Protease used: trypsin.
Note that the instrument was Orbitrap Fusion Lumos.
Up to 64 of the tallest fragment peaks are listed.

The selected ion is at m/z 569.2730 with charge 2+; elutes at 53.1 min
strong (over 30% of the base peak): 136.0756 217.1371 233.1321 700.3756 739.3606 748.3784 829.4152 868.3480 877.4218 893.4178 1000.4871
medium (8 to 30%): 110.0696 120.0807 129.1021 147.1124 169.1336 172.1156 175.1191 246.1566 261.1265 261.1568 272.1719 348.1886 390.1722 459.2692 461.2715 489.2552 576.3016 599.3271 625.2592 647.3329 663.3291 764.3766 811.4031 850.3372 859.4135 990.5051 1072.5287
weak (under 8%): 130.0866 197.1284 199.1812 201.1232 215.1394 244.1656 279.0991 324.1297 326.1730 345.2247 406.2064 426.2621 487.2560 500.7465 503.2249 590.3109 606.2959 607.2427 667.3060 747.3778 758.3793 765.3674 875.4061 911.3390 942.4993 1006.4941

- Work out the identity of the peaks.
  175.1191 = y1, 197.1284 = b2-CH4SO, 233.1321 = a2, 246.1566 = y2, 261.1265 = b2, 326.1730 = b3-CH4SO, 345.2247 = y3, 390.1722 = b3, 459.2692 = y4, 590.3109 = y5, 647.3329 = y6, 748.3784 = y7, 859.4135 = y8-H2O, 877.4218 = y8, 990.5051 = y9

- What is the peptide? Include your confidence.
  * M[Oxidation]IETGMNVAR (confidence 99%)
Further peaks fit a co-eluting peptide: GEHTEAEGGVYDISNK/3 at m/z 569.26, with 147.1124 = y1, 261.1568 = y2, 324.1297 = b3, 348.1886 = y3, 461.2715 = y4, 576.3016 = y5, 625.2592 = b6, 739.3606 = y6, 868.3480 = b9